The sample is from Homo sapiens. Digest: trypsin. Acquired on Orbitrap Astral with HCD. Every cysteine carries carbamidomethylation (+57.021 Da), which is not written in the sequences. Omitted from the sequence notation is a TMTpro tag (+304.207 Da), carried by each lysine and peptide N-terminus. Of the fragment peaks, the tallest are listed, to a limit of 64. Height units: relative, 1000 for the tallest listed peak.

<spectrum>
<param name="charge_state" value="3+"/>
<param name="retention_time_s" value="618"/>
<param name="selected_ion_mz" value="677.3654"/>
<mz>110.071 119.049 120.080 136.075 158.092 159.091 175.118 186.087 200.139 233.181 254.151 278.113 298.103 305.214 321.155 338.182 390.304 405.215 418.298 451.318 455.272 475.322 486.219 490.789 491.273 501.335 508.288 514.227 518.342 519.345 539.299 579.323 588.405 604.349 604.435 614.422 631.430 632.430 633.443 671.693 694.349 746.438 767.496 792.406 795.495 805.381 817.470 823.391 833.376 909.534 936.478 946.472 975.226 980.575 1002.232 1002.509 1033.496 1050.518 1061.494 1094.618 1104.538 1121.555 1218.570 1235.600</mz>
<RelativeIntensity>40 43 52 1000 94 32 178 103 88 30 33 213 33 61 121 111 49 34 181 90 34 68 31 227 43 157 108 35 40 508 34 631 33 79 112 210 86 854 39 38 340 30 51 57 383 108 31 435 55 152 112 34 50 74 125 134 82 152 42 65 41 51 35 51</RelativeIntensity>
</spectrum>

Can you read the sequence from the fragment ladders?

A neutral mass of 2029.074 Da follows from the precursor at m/z 677.3654 with charge 3+.

y fragments, read from the C-terminus, starting with one water and one proton (19.018):
y1 175.118: +156.100 = R
y2 338.182: +163.064 = Y
y4 508.288: +170.106 = possibly A + V, or G + L/I (order not shown)
y5 579.323: +71.035 = A
y6 694.349: +115.026 = D
y7 823.391: +129.042 = E
y8 936.478: +113.087 = L/I
y9 1050.518: +114.040 = N
y10 1121.555: +71.037 = A
y11 1235.600: +114.045 = N
Subtract the last y ion from the whole peptide (MH+): 794.48 = a stretch of undetermined residues

We read the b series from the N-terminus, starting from a proton (1.007):
b1 418.298: +417.291 = L/I with the terminal +304.21
b2 519.345: +101.047 = T
b3 632.430: +113.085 = L/I
b4 795.495: +163.065 = Y
b5 909.534: +114.039 = N
b6 980.575: +71.041 = A
b7 1094.618: +114.043 = N

Result: LTLYNANLEDA(170.106 Da)YR, incomplete where a mass is shown. Each L may be isoleucine.

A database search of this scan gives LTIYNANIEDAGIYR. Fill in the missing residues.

- GI: calculated 170.106, observed 170.106
Total: 2029.080 Da calculated, 2029.074 Da from the precursor.

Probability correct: 99%
Annotated peaks: 136.075 (imm. Y) | 158.092 (y1-17) | 175.118 (y1) | 186.087 (internal-NA) | 278.113 (internal-YN) | 305.214 (cleaved tag) | 321.155 (y2-17) | 338.182 (y2) | 390.304 (a1) | 405.215 (internal-AGIY) | 418.298 (b1) | 501.335 (b2-18) | 508.288 (y4) | 519.345 (b2) | 579.323 (y5) | 604.435 (a3) | 614.422 (b3-18) | 632.430 (b3) | 671.693 (p-17^3+) | 694.349 (y6) | 767.496 (a4) | 795.495 (b4) | 805.381 (y7-18) | 823.391 (y7) | 909.534 (b5) | 936.478 (y8) | 980.575 (b6) | 1033.496 (y9-17) | 1050.518 (y9) | 1094.618 (b7) | 1104.538 (y10-17) | 1121.555 (y10) | 1218.570 (y11-17) | 1235.600 (y11)